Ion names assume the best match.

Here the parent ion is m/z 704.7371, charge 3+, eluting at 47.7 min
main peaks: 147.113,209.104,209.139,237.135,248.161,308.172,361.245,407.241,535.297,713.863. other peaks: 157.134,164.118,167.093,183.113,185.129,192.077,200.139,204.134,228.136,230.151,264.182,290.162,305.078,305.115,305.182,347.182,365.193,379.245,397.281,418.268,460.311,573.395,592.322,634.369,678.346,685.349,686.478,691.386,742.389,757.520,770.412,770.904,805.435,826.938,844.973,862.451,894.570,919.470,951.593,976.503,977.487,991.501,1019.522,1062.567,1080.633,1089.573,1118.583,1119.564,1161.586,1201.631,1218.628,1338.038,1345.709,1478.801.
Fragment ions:
y1 +K 147.11
y2 +T 248.16
y3 +L 361.25
y4 +V 460.31
y5 +L 573.40
y6 +L 686.48
y7 +A 757.52
y8 +H(+57.02) 951.59
y9 +E 1080.63
b3 +VAH 308.17
b4 +V 407.24
b5 +Q 535.30
b6 +V 634.37
b7 +G 691.39
b8 +N 805.44
b9 +N 919.47
b11 +LE 1161.59
b12^2+ +H(+57.02) 678.35
b13^2+ +A 713.86
b14^2+ +L 770.41
b15^2+ +L 826.94
y2-H2O 230.15
y15-NH3^2+ 844.97
b3-H2O 290.16
a4 379.25
AL-CO internal 157.13
AL internal 185.13
VQ-CO internal 200.14
AH internal 209.10
HV-CO internal 209.14
VQ internal 228.14
HV internal 237.14
HVQ internal 365.19
ALLV internal 397.28
Proposed sequence: VAHVQVGNNLEH(+57.02)ALLVLTK - 0.70; another sequence or form - 0.30

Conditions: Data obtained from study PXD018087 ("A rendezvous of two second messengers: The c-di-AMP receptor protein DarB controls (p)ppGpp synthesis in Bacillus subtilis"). The biological material was derived from Bacillus subtilis subsp. subtilis str. 168. Sample conditions: strain: 168; material: affinity pull-down eluate; extract: SDS-PAGE gel band, in-gel trypsin digest. Proteins were cut into peptides with trypsin. The method of fragmentation was HCD.